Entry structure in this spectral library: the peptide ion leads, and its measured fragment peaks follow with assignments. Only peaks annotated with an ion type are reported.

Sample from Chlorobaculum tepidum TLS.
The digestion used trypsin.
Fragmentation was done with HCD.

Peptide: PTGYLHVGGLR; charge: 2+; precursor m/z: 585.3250
181.097[79] (b2-H2O)
199.107[210] (b2)
209.139[49] (internal HV-CO)
228.134[38] (a3)
237.134[93] (internal HV)
238.118[177] (b3-H2O)
251.150[67] (internal LH)
256.129[171] (b3)
304.129[38] (internal TGY-H2O)
319.690[242] (y6²⁺)
322.140[121] (internal TGY)
345.224[80] (y3)
350.218[52] (internal LHV)
376.232[63] (y7²⁺)
385.220[35] (y4-NH3)
391.197[357] (a4)
401.180[39] (b4-H2O)
402.246[492] (y4)
419.192[187] (b4)
457.764[51] (y8²⁺)
486.274[163] (y9²⁺)
501.314[490] (y5)
504.281[135] (a5)
532.279[46] (b5)
536.798[306] (y10²⁺)
576.321[44] (precursor-H2O²⁺)
621.348[55] (y6-NH3)
638.373[1000] (y6)
669.337[112] (b6)
751.456[507] (y7)
768.406[53] (b7)
914.519[193] (y8)
971.541[815] (y9)
1054.573[43] (y10-H2O)
1072.589[585] (y10)
Confidence in the match: near certain, 99%

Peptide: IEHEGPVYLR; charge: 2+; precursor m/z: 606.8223
197.128[29] (internal PV)
215.139[119] (a2)
239.114[102] (internal EH-CO)
243.134[36] (b2)
249.098[171] (internal EH-H2O)
267.109[340] (internal EH)
288.203[44] (y2)
306.121[24] (internal HEG-H2O)
324.130[25] (internal HEG)
362.182[59] (b3-H2O)
378.142[33] (internal EHE-H2O)
380.193[218] (b3)
396.152[47] (internal EHE)
434.241[36] (y3-NH3)
451.266[53] (y3)
476.754[39] (y8-H2O²⁺)
481.242[39] (a4)
485.759[775] (y8²⁺)
509.235[73] (b4)
541.276[122] (y9-H2O²⁺)
550.281[91] (y9²⁺)
566.257[40] (b5)
647.388[196] (y5)
687.382[35] (y6-NH3)
704.409[1000] (y6)
815.443[79] (y7-H2O)
833.452[848] (y7)
925.437[34] (b8)
970.510[297] (y8)
1099.548[51] (y9)
Confidence in the match: near certain, 99%

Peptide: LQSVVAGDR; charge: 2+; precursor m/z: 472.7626
187.107[58] (internal SV)
214.155[24] (a2)
225.123[133] (b2-NH3)
242.150[198] (b2)
273.119[39] (y2-NH3)
286.176[50] (internal SVV)
311.171[89] (b3-H2O)
312.155[21] (b3-NH3)
329.182[53] (b3)
330.141[63] (y3-NH3)
343.161[19] (internal VAGD)
347.167[85] (y3)
357.213[24] (internal SVVA)
401.178[87] (y4-NH3)
407.214[74] (y8-H2O²⁺)
410.239[19] (b4-H2O)
418.205[230] (y4)
500.246[32] (y5-NH3)
517.273[300] (y5)
616.342[145] (y6)
685.362[30] (y7-H2O)
686.349[25] (y7-NH3)
703.373[1000] (y7)
813.422[23] (y8-H2O)
814.406[141] (y8-NH3)
831.432[62] (y8)
Confidence in the match: near certain, 99%